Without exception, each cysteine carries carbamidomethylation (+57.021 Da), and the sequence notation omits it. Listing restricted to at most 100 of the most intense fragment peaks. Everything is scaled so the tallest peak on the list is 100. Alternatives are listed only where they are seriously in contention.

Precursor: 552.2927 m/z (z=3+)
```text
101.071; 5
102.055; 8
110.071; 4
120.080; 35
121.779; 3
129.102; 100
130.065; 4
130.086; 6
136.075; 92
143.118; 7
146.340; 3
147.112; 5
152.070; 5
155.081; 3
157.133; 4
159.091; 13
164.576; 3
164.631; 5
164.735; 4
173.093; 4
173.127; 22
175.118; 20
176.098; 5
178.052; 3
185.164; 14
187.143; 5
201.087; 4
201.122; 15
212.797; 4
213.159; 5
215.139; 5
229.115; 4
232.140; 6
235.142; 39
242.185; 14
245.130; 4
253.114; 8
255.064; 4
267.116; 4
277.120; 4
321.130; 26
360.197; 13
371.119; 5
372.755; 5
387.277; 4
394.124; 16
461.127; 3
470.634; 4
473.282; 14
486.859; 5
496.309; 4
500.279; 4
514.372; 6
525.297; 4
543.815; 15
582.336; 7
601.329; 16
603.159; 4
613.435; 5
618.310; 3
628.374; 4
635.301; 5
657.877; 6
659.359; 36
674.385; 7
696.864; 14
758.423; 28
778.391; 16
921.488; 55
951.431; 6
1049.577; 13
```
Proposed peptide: VYDDLKYVWLQGR [99%]
Calculated mass: 1653.8515 Da
Matched intensity: 49%
Bonds covered: 10 of 12
Species: Homo sapiens
Observed mass: 1653.856 Da
Stretches of unproven order: D3-L5
Fragment matches: 101.071 (Imm-Q), 136.075 (Imm-Y), 159.091 (Imm-W), 175.118 (y1), 201.122 (int. DL-CO), 229.115 (int. DL), 232.140 (y2), 235.142 (a2), 242.185 (int. LK), 245.130 (b2-H2O), 360.197 (y3), 394.124 (int. YDD), 473.282 (y4), 525.297 (y8²⁺), 659.359 (y5), 696.864 (y11²⁺), 758.423 (y6), 778.391 (y12²⁺), 921.488 (y7), 1049.577 (y8)

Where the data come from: The sample originates from Homo sapiens. Macrophage culture supernatants separated by size-exclusion centrifugation: 100 kDa retentate (extracellular vesicles) and 10 kDa-concentrated flow-through (rest-secretome); proteins digested and analysed by LC-MS/MS on a Q Exactive. Experimental condition: material: macrophage secretome; strain: primary macrophages; method: LC-MS/MS, Q Exactive. The enzyme used for digestion was trypsin. The fragmentation method was HCD.